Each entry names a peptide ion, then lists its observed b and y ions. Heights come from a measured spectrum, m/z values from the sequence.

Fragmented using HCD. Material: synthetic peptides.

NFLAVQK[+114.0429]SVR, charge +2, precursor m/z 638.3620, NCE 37
175.1190; 15 <y1>
262.1186; 43 <b2>
274.1874; 4 <y2>
361.2194; 11 <y3>
366.2116; 1 <y5^2>
375.2027; 42 <b3>
415.7458; 3 <y6^2>
446.2398; 6 <b4>
451.2643; 2 <y7^2>
603.3573; 18 <y4>
731.4158; 41 <y5>
830.4843; 52 <y6>
901.5214; 100 <y7>
1014.6055; 53 <y8>

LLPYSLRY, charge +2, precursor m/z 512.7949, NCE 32
182.0812; 21 <y1>
227.1754; 11 <b2>
338.1823; 2 <y2>
399.7109; 86 <y6^2>
451.2664; 3 <y3>
538.2984; 62 <y4>
701.3617; 60 <y5>
798.4145; 100 <y6>
911.4985; 1 <y7>

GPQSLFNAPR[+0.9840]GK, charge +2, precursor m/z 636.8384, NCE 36
147.1128; 9 <y1>
155.0815; 43 <b2>
204.1343; 44 <y2>
283.1401; 26 <b3>
361.2194; 5 <y3>
370.1721; 18 <b4>
458.2722; 100 <y4>
483.2562; 5 <b5>
529.3093; 25 <y5>
608.3276; 1 <y11^2>
630.3246; 2 <b6>
643.3522; 20 <y6>
790.4206; 32 <y7>
815.4046; 1 <b8>
903.5047; 10 <y8>
912.4574; 3 <b9>
990.5367; 14 <y9>
1118.5953; 2 <y10>

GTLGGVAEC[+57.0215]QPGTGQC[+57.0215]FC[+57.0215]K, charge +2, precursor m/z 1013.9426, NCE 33
147.1128; 4 <y1>
307.1435; 11 <y2>
329.1819; 2 <b4>
386.2034; 5 <b5>
454.2119; 5 <y3>
485.2718; 3 <b6>
614.2425; 14 <y4>
685.3515; 2 <b8>
742.3011; 4 <y5>
799.3226; 16 <y6>
845.3822; 1 <b9>
900.3702; 7 <y7>
957.3917; 9 <y8>
973.4407; 1 <b10>
1054.4445; 100 <y9>
1182.5031; 3 <y10>
1342.5337; 10 <y11>
1471.5763; 5 <y12>
1542.6134; 10 <y13>